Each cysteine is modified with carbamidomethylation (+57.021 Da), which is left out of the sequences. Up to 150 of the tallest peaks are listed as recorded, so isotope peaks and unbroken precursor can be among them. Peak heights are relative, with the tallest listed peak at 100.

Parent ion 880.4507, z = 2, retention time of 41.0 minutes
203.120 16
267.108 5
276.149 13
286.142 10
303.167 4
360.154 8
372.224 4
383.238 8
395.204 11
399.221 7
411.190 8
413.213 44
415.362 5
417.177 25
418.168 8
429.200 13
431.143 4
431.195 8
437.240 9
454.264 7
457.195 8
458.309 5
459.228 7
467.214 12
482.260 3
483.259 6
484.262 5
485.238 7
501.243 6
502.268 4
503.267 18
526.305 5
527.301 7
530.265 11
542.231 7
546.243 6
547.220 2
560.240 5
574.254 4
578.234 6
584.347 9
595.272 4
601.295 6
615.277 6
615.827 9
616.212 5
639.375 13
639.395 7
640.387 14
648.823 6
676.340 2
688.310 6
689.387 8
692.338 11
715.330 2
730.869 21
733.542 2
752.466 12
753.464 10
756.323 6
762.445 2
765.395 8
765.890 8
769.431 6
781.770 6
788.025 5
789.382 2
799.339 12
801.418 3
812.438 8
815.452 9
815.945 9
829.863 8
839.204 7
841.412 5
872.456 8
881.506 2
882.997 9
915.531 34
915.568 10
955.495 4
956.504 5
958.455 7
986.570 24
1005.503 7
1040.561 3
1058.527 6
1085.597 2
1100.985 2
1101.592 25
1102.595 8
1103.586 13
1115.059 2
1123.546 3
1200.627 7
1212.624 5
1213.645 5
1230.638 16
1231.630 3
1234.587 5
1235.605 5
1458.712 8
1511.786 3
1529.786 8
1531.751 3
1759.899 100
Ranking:
  MVADLEDAYILLHEK (firm)
Elemental formula: C79H126N18O25S | Calculated mass: 1758.8862 Da | Precursor mass error: +0.4 ppm | Matched intensity: 46% | Cleavages seen: 10 of 14 | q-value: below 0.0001 | Taxon: Brucella abortus | Residues whose order the peaks leave open: M1-V2, A3-D4, H13-K15
Fragment ions:
* 203.120 = a2
* 286.142 = int VAD
* 395.204 = y3-H2O
* 399.221 = int VADL
* 413.213 = y3
* 417.177 = b4
* 429.200 = int ADLE
* 502.268 = a5
* 526.305 = y4
* 530.265 = b5
* 615.827 = y10^2
* 639.375 = y5
* 752.466 = y6
* 753.464 = y6 M+1
* 756.323 = b7-H2O
* 765.395 = y13^2
* 765.890 = y13^2 M+1
* 915.531 = y7
* 986.570 = y8
* 1101.592 = y9
* 1102.595 = y9 M+1
* 1212.624 = y10-H2O
* 1230.638 = y10
* 1234.587 = b11
* 1511.786 = y13-H2O
* 1529.786 = y13
* 1759.899 = parent

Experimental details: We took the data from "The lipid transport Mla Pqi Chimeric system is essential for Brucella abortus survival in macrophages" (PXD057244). Source organism: Brucella abortus. The enzyme used for digestion was trypsin. Instrument = timsTOF Pro.